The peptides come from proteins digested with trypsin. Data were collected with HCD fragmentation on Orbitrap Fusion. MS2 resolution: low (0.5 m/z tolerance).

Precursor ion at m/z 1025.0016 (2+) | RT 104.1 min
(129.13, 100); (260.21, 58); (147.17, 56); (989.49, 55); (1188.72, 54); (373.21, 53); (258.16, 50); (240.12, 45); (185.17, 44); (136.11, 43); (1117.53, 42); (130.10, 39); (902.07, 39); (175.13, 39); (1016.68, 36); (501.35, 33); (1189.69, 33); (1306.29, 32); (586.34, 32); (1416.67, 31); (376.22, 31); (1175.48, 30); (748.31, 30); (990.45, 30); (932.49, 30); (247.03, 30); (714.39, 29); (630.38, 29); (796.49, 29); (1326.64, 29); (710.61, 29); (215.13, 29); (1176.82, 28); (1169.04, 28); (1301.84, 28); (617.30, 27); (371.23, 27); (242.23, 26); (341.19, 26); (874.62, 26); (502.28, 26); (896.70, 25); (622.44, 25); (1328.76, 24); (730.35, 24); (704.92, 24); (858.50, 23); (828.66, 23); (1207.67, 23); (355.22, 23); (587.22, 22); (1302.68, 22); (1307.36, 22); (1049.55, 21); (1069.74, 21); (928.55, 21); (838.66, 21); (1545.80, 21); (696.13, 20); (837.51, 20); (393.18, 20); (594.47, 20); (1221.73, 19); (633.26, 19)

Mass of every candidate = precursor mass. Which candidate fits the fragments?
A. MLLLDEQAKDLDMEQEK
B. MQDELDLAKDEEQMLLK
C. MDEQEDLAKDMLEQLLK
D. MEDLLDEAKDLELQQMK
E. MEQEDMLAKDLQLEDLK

Result: C, MDEQEDLAKDMLEQLLK.

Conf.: 0.99
Ion assignments:
- y1-18, 129.13
- y1, 147.17
- y2-18, 242.23
- b2, 247.03
- y2, 260.21
- y3-18, 355.22
- y3, 373.21
- b3, 376.22
- y4, 501.35
- y5, 630.38
- b5, 633.26
- b12^2+, 710.61
- b6-18, 730.35
- b6, 748.31
- y14-18^2+, 828.66
- y14^2+, 837.51
- y7, 874.62
- y15^2+, 902.07
- b8, 932.49
- y8, 989.49
- y8 iso1, 990.45
- y9, 1117.53
- b10, 1175.48
- y10, 1188.72
- y10 iso1, 1189.69
- y11, 1301.84
- y11 iso1, 1302.68
- y12, 1416.67
- y13, 1545.80